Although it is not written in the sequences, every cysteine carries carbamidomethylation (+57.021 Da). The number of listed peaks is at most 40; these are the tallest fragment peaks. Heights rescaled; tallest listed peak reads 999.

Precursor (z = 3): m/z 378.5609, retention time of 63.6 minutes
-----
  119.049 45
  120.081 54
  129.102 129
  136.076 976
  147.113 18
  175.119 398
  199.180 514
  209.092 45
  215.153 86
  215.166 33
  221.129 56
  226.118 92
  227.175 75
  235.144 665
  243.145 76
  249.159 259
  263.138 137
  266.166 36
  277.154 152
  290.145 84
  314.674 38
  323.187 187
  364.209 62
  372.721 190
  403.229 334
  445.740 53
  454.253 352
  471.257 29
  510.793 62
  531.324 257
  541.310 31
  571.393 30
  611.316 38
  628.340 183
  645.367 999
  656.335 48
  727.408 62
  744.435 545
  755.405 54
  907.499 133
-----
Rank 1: IIYVNKLDR
P(correct): 99%
Modified residues: none
Theoretical neutral mass: 1132.6604 Da
Precursor mass error: +0.4 ppm
Share of listed intensity explained: 90%
Backbone bonds with an ion: 8 of 8
Residues the ladder does not order: none
Annotation:
- y(1), 175.119
- y(2), 290.145
- y(3), 403.229
- y(4), 531.324
- y(4)^2, 266.166
- y(5), 645.367
- y(5)^2, 323.187
- y(6), 744.435
- y(6)^2, 372.721
- y(7), 907.499
- y(7)^2, 454.253
- y(8)^2, 510.793
- b(2), 227.175
- y(5)-NH3, 628.340
- y(5)-NH3^2, 314.674
- y(6)-NH3, 727.408
- y(6)-NH3^2, 364.209
- y(7)-NH3^2, 445.740
- a(2), 199.180
- int(YV-CO), 235.144
- int(NK), 243.145
- int(IY-CO), 249.159
- int(YV), 263.138
- int(IY), 277.154
- int(NKLD), 471.257
- immonium Y, 136.076

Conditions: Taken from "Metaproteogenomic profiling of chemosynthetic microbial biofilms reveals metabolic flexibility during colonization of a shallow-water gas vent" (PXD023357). Conditions of this sample: organism: microbial mat metagenome (Epsilon- and Gammaproteobacteria); material: filamentous microbial biofilm; setting: shallow-water marine gas vent, about 3 m depth; extract: total protein, Laemmli buffer and urea, in-gel trypsin digest; method: label-free nanoLC-MS/MS, C18, Q Exactive HF, data-dependent acquisition. The proteins were cleaved with trypsin.